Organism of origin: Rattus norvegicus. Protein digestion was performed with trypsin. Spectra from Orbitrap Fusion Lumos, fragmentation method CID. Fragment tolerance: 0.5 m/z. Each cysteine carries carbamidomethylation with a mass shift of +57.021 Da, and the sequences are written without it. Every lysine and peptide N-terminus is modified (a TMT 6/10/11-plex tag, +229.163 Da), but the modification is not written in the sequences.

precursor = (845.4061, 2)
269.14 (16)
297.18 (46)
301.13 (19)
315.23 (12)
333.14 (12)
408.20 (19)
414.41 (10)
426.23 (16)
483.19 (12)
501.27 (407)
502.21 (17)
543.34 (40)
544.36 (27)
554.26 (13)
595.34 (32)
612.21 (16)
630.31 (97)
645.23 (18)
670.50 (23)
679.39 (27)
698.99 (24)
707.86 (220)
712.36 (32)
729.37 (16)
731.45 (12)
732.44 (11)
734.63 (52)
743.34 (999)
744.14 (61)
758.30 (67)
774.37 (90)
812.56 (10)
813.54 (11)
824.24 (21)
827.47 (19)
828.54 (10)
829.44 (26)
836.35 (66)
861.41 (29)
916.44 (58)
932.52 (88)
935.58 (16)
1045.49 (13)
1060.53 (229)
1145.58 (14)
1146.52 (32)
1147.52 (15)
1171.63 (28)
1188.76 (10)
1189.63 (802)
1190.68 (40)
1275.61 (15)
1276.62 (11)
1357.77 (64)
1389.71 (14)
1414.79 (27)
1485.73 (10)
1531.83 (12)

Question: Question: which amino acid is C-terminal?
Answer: Tryptophan, written W.

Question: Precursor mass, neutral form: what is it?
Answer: Take the m/z, subtract 1.00728, multiply what remains by 2, and you get 1688.798 Da.

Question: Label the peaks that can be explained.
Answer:
* 333.14 = y3
* 501.27 = y5
* 630.31 = y6
* 758.30 = y7
* 829.44 = y8
* 916.44 = y9
* 774.37 = b5
* 861.41 = b6
* 932.52 = b7
* 1060.53 = b8
* 1189.63 = b9
* 1357.77 = b11
* 1414.79 = b12
* 1485.73 = b13
* 1171.63 = b9-H2O
* 836.35 = precursor-H2O++
* 502.21 = y5 iso1
* 1190.68 = b9 iso1

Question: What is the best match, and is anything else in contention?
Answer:
1) AACLESAQEPAGAW	firm

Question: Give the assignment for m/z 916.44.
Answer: The ion y9 gives the peak at m/z 916.44; it corresponds to the last 9 residues (SAQEPAGAW), charge 1+.

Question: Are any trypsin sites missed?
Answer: The peptide contains none.

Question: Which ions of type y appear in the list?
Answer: y3, y5, y6, y7, y8 and y9.

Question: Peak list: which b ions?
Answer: b5, b6, b7, b8, b9, b11, b12 and b13.